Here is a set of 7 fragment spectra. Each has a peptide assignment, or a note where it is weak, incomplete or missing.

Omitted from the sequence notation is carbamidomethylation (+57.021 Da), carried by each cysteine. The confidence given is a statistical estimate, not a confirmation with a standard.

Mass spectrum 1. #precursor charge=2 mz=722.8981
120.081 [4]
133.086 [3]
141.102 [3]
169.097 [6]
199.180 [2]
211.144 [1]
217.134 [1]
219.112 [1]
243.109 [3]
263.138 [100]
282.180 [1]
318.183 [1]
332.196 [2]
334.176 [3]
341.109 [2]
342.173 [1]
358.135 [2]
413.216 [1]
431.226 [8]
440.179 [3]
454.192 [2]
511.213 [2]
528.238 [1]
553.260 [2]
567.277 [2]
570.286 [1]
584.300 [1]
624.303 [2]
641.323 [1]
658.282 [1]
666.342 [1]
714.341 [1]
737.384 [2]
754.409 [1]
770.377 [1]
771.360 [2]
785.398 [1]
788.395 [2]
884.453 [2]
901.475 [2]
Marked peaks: 263.138 = y2; 334.176 = y3; 431.226 = y4; 584.300 = b6; 754.409 = b8; 901.475 = b9; 413.216 = y4-H2O; 567.277 = b6-NH3; 666.342 = b7-NH3; 737.384 = b8-NH3; 884.453 = b9-NH3; 199.180 = a2; 141.102 = int PA-CO; 169.097 = int PA; 211.144 = int IP; 219.112 = int AF; 243.109 = int NGA; 282.180 = int IPA; 318.183 = int VAF; 332.196 = int AFI; 358.135 = int DNGA; 120.081 = imm(F)
Best candidate: LLDNGAVAFIPAPF - highly likely

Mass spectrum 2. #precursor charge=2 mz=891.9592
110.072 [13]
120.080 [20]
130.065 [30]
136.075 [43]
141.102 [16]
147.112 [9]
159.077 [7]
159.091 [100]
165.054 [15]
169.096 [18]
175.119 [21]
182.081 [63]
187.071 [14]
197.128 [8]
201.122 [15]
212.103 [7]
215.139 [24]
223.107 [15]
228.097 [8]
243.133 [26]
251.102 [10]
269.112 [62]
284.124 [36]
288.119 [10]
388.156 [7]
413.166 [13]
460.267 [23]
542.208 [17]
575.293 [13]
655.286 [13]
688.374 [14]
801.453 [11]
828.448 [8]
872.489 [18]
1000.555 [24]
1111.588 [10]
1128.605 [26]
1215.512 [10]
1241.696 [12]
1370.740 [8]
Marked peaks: 175.119 = y1; 460.267 = y3; 575.293 = y4; 688.374 = y5; 801.453 = y6; 872.489 = y7; 1000.555 = y8; 1128.605 = y9; 1241.696 = y10; 1370.740 = y11; 169.096 = b2; 284.124 = b3; 413.166 = b4; 542.208 = b5; 655.286 = b6; 1111.588 = y9-NH3; 141.102 = a2; 159.077 = int AD-CO; 187.071 = int AD; 215.139 = int EL-CO; 243.133 = int EL; 159.091 = imm(W)
Best candidate: PADEELQQALLDWVR - highly likely; PADEELQQALIDWVR - less likely
Mass alone cannot separate the I and L versions.

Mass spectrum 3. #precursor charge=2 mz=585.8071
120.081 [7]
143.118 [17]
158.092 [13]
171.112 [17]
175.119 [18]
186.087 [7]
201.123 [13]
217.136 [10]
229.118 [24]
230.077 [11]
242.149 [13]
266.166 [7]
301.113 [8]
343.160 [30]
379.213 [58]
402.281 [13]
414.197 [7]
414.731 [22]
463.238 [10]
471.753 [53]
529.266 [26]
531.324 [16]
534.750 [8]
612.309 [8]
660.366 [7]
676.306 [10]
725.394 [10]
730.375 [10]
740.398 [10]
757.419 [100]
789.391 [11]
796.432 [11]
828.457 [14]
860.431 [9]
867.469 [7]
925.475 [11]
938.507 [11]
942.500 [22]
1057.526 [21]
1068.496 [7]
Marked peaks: 175.119 = y1; 660.366 = y4; 789.391 = y5; 186.087 = b2; 158.092 = a2
Best candidate: QGPVEWLWR - less likely; MIDAVIHSQR selected as M+1 - less likely
Another sequence also explains some of the peaks.

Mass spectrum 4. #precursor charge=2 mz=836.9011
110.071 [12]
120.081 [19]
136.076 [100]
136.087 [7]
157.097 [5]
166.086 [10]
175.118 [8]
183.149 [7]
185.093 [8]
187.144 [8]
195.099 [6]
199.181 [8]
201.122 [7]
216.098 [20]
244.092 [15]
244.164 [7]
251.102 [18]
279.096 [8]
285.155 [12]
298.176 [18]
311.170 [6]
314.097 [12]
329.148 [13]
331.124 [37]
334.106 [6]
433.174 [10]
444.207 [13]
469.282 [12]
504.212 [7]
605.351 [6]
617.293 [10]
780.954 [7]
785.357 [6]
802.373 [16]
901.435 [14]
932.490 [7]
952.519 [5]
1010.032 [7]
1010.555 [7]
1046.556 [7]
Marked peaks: 166.086 = y1; 329.148 = y2; 157.097 = b2; 285.155 = b3; 469.282 = b5; 802.373 = b8; 901.435 = b9; 785.357 = b8-NH3; 201.122 = int LS; 216.098 = int SQ; 244.092 = int QD; 251.102 = int DY-CO; 279.096 = int DY; 331.124 = int SQD; 334.106 = int ADM[Oxidation]; 433.174 = int DM[Oxidation]AV; 444.207 = int LSQD; 120.081 = imm(F); 136.076 = imm(Y)
Best candidate: VGQLADM[Oxidation]AVLSQDYF - almost certain

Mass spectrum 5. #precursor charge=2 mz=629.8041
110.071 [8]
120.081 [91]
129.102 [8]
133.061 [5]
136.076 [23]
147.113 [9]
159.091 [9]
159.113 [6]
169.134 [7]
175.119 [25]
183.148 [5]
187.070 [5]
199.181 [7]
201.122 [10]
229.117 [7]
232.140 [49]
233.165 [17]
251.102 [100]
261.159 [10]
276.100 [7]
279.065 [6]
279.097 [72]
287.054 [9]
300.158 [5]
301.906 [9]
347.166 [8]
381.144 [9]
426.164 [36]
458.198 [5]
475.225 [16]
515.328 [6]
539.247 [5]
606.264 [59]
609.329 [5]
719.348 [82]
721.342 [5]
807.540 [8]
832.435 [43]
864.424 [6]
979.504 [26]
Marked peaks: 175.119 = y1; 232.140 = y2; 347.166 = y3; 475.225 = y4; 606.264 = y5; 719.348 = y6; 832.435 = y7; 979.504 = y8; 279.097 = b2; 426.164 = b3; 539.247 = b4; 458.198 = y4-NH3; 251.102 = a2; 233.165 = int FL-CO; 261.159 = int FL; 120.081 = imm(F); 136.076 = imm(Y)
Best candidate: DYFLLMQDGR selected as M+1 - almost certain

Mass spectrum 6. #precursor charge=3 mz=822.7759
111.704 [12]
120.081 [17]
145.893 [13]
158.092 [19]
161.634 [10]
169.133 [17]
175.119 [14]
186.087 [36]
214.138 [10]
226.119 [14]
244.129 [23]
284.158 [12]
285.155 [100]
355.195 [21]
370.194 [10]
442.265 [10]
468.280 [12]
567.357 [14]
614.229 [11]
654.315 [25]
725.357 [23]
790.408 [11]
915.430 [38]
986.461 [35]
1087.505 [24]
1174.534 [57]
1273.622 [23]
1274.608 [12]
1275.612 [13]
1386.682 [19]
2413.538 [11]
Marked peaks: 175.119 = y1; 654.315 = y6; 725.357 = y7; 915.430 = y8; 986.461 = y9; 1087.505 = y10; 1174.534 = y11; 1273.622 = y12; 1386.682 = y13; 186.087 = b2; 285.155 = b3; 158.092 = a2; 284.158 = int PVS; 355.195 = int SGLP; 468.280 = int PVSAL; 120.081 = imm(F)
Best candidate: NAVLASGLPVSALVSTAW[Trp->Kynurenin]ASASSFR - about even

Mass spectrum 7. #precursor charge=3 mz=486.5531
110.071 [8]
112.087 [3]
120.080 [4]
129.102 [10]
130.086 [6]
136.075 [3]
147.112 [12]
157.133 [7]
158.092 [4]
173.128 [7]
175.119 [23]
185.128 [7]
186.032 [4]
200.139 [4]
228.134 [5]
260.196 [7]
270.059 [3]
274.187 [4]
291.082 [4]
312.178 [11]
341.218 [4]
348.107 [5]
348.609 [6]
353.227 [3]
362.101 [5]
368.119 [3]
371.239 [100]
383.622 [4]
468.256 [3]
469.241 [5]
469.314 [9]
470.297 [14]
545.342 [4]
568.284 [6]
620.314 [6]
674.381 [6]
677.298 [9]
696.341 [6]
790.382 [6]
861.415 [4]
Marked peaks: 175.119 = y1; 274.187 = y2; 545.342 = y5; 674.381 = y6; 158.092 = y1-NH3; 112.087 = imm(R-NH3)
Best candidate: M[Dioxidation]MSPM[Oxidation]SAEATVVR - less likely; MM[Dioxidation]SPM[Oxidation]SAEATVVR - less likely; M[Dioxidation]M[Oxidation]SPMSAEATVVR - less likely
Same sequence; the site is what is uncertain.

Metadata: Digestion protease: trypsin. These are HCD spectra acquired on Q Exactive.